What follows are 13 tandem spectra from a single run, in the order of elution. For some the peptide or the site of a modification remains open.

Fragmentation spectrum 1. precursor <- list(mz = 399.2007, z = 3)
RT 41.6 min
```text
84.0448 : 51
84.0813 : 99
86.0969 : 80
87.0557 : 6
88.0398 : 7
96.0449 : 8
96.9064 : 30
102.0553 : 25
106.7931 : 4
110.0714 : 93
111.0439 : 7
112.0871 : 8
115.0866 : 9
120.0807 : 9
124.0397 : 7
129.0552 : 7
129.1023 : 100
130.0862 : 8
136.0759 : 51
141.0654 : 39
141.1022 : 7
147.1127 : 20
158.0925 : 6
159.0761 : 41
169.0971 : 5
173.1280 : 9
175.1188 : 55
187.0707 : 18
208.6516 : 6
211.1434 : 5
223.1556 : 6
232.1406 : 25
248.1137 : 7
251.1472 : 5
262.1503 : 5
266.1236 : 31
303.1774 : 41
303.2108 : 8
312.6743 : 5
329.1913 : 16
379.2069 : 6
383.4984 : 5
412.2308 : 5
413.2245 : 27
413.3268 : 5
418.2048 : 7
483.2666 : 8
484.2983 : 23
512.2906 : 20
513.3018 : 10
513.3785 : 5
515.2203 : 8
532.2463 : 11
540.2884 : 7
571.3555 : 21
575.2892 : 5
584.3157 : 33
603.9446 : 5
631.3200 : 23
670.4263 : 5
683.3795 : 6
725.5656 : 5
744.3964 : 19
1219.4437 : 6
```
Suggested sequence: GEGAHLVNDAGR, 98%
Modifications: none
Order not fixed by the main ion series: G1-E2, G3-H5
Assigned peaks: 175.1188 = y1 +R; 232.1406 = y2 +G; 303.1774 = y3 +A; 418.2048 = y4 +D; 532.2463 = y5 +N; 631.3200 = y6 +V; 744.3964 = y7 +L; 187.0707 = b2 +GE; 158.0925 = y1-NH3; 515.2203 = y5-NH3; 159.0761 = a2; 266.1236 = internal-GAH; 379.2069 = internal-GAHL; 84.0448 = E-H2O immonium; 86.0969 = L/I immonium; 87.0557 = N immonium; 88.0398 = D immonium; 102.0553 = E immonium; 110.0714 = H immonium; 112.0871 = R-NH3 immonium

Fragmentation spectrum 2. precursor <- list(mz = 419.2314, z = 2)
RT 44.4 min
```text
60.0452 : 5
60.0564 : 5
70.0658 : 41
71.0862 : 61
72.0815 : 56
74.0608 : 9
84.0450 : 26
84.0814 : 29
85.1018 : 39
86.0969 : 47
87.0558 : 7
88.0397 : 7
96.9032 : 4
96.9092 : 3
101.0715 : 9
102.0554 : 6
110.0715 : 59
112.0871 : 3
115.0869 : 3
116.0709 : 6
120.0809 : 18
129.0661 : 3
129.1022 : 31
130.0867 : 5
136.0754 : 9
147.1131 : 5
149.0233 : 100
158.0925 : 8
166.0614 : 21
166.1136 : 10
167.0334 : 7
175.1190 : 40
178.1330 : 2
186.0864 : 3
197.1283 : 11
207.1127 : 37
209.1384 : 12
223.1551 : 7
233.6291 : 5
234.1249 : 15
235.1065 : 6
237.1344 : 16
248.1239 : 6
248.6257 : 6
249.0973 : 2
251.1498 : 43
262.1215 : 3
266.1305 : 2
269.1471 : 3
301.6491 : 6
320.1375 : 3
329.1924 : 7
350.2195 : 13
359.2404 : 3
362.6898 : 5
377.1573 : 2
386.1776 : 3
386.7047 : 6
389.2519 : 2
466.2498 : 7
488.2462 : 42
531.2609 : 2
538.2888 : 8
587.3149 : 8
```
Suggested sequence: IHVPTDR, 55%; anything else, 45%
Assigned peaks: 175.1190 = y1 +R; 488.2462 = y4 +PTD; 587.3149 = y5 +V; 362.6898 = y6²⁺ +H; 251.1498 = b2 +IH; 350.2195 = b3 +V; 158.0925 = y1-NH3; 223.1551 = a2; 70.0658 = P immonium; 72.0815 = V immonium; 74.0608 = T immonium; 86.0969 = L/I immonium; 88.0397 = D immonium; 110.0715 = H immonium; 112.0871 = R-NH3 immonium

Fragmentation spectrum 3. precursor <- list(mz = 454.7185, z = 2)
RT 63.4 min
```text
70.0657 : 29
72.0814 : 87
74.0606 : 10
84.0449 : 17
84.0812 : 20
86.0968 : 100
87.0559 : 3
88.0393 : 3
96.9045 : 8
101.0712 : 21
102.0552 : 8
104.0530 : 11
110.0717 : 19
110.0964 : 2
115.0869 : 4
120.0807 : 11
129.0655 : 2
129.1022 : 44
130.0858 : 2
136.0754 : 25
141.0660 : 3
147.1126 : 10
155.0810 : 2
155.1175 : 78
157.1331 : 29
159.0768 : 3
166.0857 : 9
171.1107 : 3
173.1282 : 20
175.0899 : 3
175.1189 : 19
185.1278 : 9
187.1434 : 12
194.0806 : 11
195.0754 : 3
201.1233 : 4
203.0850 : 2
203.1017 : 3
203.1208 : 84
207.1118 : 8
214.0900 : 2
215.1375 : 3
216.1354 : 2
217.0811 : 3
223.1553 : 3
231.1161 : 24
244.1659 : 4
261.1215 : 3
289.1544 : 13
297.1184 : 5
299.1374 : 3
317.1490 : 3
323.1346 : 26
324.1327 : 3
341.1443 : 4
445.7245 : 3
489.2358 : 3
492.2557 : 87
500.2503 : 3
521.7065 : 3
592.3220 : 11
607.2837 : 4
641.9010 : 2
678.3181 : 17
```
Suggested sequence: VMADPYGR, 40%; anything else, 60%
Assigned peaks: 175.1189 = y1 +R; 492.2557 = y4 +PYG; 607.2837 = y5 +D; 678.3181 = y6 +A; 231.1161 = b2 +VM; 203.1208 = a2; 70.0657 = P immonium; 72.0814 = V immonium; 88.0393 = D immonium; 104.0530 = M immonium; 136.0754 = Y immonium

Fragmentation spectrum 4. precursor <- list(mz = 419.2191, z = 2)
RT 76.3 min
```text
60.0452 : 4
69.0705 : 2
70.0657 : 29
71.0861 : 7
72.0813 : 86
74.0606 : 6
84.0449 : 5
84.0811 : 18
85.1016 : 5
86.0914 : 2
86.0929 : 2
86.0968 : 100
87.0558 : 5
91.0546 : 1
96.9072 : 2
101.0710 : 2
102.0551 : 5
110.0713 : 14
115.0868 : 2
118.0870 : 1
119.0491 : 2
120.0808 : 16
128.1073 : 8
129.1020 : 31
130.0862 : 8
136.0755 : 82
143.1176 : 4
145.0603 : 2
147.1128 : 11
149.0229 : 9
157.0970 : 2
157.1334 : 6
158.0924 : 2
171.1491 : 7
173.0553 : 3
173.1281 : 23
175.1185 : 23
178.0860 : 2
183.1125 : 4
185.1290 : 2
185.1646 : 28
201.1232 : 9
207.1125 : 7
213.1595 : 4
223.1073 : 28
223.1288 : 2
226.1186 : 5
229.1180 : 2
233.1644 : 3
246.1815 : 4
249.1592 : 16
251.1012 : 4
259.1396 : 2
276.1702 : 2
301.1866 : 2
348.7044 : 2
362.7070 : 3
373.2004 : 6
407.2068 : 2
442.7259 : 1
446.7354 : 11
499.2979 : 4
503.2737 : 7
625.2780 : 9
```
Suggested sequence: LVSMMTR, 40%; anything else, 60%
Assigned peaks: 175.1185 = y1 +R; 407.2068 = y3 +MT; 625.2780 = y5 +SM; 213.1595 = b2 +LV; 158.0924 = y1-NH3; 259.1396 = y2-NH3; 185.1646 = a2; 60.0452 = S immonium; 72.0813 = V immonium; 74.0606 = T immonium; 86.0968 = L/I immonium

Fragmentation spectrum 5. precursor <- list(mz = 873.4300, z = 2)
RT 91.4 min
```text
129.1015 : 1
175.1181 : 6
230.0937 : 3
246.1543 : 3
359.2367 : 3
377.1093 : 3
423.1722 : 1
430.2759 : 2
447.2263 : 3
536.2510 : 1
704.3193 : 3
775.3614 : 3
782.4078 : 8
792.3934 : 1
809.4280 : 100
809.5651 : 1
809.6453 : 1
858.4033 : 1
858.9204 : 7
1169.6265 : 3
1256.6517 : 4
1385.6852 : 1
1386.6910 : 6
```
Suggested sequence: M[Oxidation]GGDLSGGQQQQLAIAR, 90%
Modifications: oxidation on M1
Order not fixed by the main ion series: M1-D4, G7-L13
Assigned peaks: 175.1181 = y1 +R; 246.1543 = y2 +A; 359.2367 = y3 +I; 430.2759 = y4 +A; 1169.6265 = y11; 1256.6517 = y12 +S; 377.1093 = b4

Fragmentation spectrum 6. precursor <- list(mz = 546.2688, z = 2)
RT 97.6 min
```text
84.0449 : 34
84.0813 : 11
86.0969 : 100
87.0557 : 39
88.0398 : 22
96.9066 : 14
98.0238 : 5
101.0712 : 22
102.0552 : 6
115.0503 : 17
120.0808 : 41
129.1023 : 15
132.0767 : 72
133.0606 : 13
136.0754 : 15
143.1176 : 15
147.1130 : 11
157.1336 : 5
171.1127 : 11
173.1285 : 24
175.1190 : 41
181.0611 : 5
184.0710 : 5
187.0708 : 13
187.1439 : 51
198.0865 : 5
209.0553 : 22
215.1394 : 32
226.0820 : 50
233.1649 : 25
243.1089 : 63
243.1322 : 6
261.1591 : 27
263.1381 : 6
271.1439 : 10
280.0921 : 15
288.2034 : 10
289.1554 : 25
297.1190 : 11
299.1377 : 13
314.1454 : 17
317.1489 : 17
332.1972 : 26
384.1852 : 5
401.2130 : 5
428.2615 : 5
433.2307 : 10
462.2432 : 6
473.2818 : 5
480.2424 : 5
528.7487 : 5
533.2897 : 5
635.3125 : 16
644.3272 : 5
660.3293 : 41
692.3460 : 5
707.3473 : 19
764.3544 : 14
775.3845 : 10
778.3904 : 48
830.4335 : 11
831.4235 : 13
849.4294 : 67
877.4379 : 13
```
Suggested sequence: no reliable match

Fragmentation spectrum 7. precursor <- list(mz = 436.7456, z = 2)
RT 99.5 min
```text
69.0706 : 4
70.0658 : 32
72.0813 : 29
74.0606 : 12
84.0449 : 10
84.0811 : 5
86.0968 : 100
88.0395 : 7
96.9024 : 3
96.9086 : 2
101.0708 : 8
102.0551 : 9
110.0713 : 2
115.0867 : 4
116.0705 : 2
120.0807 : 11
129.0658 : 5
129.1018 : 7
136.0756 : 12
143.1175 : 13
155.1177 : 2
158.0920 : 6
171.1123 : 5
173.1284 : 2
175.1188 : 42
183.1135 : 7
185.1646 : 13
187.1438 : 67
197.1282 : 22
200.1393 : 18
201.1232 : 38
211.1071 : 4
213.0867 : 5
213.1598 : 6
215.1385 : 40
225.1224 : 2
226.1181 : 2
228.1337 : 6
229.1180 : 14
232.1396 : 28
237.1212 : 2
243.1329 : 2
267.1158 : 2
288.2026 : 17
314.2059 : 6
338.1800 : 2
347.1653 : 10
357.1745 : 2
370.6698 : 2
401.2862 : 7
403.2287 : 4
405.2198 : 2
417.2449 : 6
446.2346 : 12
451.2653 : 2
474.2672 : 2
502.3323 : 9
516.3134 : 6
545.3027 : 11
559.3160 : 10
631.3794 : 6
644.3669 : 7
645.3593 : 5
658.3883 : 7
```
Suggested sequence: DLVQEIR, 60%; anything else, 40%
Assigned peaks: 175.1188 = y1 +R; 288.2026 = y2 +I; 417.2449 = y3 +E; 545.3027 = y4 +Q; 644.3669 = y5 +V; 229.1180 = b2 +DL; 158.0920 = y1-NH3; 211.1071 = b2-H2O; 88.0395 = a1; 201.1232 = a2; 357.1745 = internal-VQE; 72.0813 = V immonium; 84.0449 = E-H2O immonium; 86.0968 = L/I immonium; 101.0708 = Q immonium; 102.0551 = E immonium

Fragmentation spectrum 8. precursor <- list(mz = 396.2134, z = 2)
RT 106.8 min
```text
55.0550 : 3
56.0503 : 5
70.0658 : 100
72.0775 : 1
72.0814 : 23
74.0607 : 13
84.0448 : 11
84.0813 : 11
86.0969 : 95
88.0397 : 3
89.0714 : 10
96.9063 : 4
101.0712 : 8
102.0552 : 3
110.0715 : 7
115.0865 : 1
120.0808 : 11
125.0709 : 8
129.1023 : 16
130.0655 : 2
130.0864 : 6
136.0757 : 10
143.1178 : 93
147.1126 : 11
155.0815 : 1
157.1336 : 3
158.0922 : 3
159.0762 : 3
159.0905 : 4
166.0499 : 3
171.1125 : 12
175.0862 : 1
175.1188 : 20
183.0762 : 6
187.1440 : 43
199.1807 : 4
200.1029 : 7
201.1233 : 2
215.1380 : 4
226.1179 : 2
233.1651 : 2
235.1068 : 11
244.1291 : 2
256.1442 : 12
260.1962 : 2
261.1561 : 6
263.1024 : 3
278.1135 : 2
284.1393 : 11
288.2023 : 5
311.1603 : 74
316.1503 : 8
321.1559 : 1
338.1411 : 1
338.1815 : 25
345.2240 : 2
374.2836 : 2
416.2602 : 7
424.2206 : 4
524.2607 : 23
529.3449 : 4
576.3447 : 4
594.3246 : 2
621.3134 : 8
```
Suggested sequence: none found

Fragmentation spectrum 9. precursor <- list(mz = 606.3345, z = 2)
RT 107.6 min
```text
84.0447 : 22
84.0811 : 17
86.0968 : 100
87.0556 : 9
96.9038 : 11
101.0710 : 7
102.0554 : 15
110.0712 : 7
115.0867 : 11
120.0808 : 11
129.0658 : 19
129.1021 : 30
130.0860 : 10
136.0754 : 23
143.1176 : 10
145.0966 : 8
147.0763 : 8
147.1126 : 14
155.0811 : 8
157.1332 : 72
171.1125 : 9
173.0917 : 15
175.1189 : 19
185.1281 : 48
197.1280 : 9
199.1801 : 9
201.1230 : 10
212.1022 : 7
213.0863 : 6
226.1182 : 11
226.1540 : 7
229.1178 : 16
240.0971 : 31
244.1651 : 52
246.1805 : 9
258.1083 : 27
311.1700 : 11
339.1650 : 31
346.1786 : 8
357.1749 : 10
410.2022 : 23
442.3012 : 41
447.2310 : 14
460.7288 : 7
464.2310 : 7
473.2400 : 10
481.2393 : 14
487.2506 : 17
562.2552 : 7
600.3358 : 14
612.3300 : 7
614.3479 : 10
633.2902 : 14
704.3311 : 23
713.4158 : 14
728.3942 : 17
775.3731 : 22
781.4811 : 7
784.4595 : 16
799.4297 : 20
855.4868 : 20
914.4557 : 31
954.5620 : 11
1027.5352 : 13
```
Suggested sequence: LADGLPLEEVR, 25%; anything else, 75%
Assigned peaks: 175.1189 = y1 +R; 855.4868 = y7; 1027.5352 = y9 +DG; 185.1281 = b2 +LA; 357.1749 = b4 +DG; 339.1650 = b4-H2O; 157.1332 = a2; 84.0447 = E-H2O immonium; 86.0968 = L/I immonium; 102.0554 = E immonium

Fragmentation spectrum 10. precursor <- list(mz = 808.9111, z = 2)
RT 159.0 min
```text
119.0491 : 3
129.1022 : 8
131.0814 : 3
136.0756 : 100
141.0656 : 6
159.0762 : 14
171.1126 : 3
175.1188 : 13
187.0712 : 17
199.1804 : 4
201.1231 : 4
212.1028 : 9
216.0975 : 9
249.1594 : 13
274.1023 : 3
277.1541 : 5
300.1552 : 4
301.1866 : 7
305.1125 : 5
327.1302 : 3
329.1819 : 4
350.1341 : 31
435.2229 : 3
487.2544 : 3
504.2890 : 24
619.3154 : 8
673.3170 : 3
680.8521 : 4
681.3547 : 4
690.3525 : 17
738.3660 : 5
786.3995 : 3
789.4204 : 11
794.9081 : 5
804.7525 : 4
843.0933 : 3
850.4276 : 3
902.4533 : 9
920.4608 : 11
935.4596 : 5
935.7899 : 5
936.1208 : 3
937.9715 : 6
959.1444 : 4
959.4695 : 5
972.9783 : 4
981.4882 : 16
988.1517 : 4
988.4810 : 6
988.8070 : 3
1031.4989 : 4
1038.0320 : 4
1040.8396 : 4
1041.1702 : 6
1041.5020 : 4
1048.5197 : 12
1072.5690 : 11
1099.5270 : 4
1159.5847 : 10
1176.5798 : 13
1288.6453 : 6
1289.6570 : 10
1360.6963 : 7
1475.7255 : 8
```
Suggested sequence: ATGVESPDEVMQILK, 60%; anything else, 40%
Assigned peaks: 1072.5690 = y9; 1159.5847 = y10 +S; 1288.6453 = y11 +E; 329.1819 = b4; 129.1022 = y1-H2O; 212.1028 = b3-H2O; 301.1866 = a4

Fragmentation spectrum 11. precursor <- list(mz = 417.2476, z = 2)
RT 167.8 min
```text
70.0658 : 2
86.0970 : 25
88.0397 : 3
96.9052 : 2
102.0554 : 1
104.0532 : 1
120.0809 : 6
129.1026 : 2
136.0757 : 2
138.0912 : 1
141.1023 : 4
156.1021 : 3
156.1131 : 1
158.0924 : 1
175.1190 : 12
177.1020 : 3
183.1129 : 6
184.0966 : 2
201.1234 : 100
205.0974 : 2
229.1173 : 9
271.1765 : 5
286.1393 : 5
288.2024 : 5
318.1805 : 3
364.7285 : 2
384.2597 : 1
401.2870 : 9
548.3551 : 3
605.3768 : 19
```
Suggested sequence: TSPFLIR, 70%; anything else, 30%
Assigned peaks: 175.1190 = y1 +R; 288.2024 = y2 +I; 401.2870 = y3 +L; 548.3551 = y4 +F; 286.1393 = b3 +TSP; 158.0924 = y1-NH3; 271.1765 = y2-NH3; 384.2597 = y3-NH3; 70.0658 = P immonium; 86.0970 = L/I immonium; 120.0809 = F immonium

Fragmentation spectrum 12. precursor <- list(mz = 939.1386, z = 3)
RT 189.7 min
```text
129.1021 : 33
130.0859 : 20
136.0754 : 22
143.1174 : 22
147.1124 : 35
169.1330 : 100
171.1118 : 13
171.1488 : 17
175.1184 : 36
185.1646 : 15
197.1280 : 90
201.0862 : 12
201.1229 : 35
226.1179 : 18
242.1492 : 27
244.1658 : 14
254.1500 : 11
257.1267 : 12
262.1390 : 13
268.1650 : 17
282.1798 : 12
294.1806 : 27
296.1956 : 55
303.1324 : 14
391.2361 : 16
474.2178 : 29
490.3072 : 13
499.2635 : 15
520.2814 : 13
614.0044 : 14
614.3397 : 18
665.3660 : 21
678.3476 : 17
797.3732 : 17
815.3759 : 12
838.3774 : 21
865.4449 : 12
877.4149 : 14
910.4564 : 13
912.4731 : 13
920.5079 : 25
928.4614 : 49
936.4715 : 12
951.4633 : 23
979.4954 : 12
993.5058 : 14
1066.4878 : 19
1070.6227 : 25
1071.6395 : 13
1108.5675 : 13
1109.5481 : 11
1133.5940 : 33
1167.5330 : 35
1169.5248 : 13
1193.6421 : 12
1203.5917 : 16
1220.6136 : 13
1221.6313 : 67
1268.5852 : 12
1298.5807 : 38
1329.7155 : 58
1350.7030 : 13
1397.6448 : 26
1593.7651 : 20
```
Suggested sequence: EVAENKELP[Oxidation]PVPVVMTDLC[Carbamidomethyl]SAEMIK, 45%; EVAENKELPP[Oxidation]VPVVMTDLC[Carbamidomethyl]SAEMIK, 45%
Localization is not certain.
Assigned peaks for the leading candidate: 147.1124 = y1 +K; 391.2361 = y3 +MI; 520.2814 = y4 +E; 678.3476 = y6 +SA; 838.3774 = y7 +C[Carbamidomethyl]; 951.4633 = y8 +L; 1066.4878 = y9 +D; 1167.5330 = y10 +T; 1298.5807 = y11 +M; 1397.6448 = y12 +V; 1593.7651 = y14 +PV; 129.1021 = y1-H2O; 130.0859 = y1-NH3; 201.1229 = a2; 294.1806 = internal-PVP; 296.1956 = internal-VPV

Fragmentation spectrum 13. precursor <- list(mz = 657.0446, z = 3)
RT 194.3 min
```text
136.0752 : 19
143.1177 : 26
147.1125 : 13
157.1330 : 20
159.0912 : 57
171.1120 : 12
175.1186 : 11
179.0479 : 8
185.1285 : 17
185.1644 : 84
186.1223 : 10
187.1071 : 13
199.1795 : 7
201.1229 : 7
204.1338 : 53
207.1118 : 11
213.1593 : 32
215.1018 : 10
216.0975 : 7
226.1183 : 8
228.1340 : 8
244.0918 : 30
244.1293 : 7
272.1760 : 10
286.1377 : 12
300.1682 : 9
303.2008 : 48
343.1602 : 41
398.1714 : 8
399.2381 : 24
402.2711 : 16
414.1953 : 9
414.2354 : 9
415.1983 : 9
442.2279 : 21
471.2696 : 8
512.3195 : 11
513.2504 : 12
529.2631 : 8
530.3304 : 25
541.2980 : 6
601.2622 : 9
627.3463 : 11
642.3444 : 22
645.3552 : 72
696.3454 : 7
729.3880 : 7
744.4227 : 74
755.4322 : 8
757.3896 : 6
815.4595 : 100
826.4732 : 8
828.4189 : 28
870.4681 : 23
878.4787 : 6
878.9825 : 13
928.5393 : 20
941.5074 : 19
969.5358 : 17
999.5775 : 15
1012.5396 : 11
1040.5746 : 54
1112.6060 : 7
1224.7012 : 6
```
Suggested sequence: VLWLDKDVAIAVDQVVGK via the M+1 peak, 90%
Modifications: none
Order not fixed by the main ion series: V1-L2
Assigned peaks: 147.1125 = y1 +K; 204.1338 = y2 +G; 303.2008 = y3 +V; 402.2711 = y4 +V; 530.3304 = y5 +Q; 645.3552 = y6 +D; 744.4227 = y7 +V; 815.4595 = y8 +A; 928.5393 = y9 +I; 999.5775 = y10 +A; 878.4787 = y16²⁺; 213.1593 = b2 +VL; 399.2381 = b3 +W; 512.3195 = b4 +L; 627.3463 = b5 +D; 755.4322 = b6 +K; 870.4681 = b7 +D; 969.5358 = b8 +V; 1040.5746 = b9 +A; 1224.7012 = b11 +IA; 186.1223 = y2-H2O; 187.1071 = y2-NH3; 185.1644 = a2; 143.1177 = internal-VA-CO; 157.1330 = internal-AI-CO; 171.1120 = internal-VA; 185.1285 = internal-AI; 215.1018 = internal-DV; 216.0975 = internal-DQ-CO; 228.1340 = internal-QV; 244.0918 = internal-DQ; 244.1293 = internal-DK; 272.1760 = internal-LW-CO; 286.1377 = internal-DVA; 300.1682 = internal-LW; 343.1602 = internal-VDQ; 414.1953 = internal-AVDQ; 414.2354 = internal-KDVA; 415.1983 = internal-WLD; 442.2279 = internal-VDQV; 159.0912 = W immonium; 878.9825 = y16²⁺ M+1

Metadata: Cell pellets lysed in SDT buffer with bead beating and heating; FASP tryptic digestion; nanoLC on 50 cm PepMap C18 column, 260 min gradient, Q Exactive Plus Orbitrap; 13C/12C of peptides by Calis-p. Sample details: organism: cyanobacterial consortium (Candidatus Phormidium alkaliphilum with heterotrophic bacteria); material: cell pellet; treatment: 13C-bicarbonate (2% 13C); setting: stirred photobioreactor, 16:8 h light:dark. Proteolysis was carried out with trypsin. The experiment used HCD for fragmentation.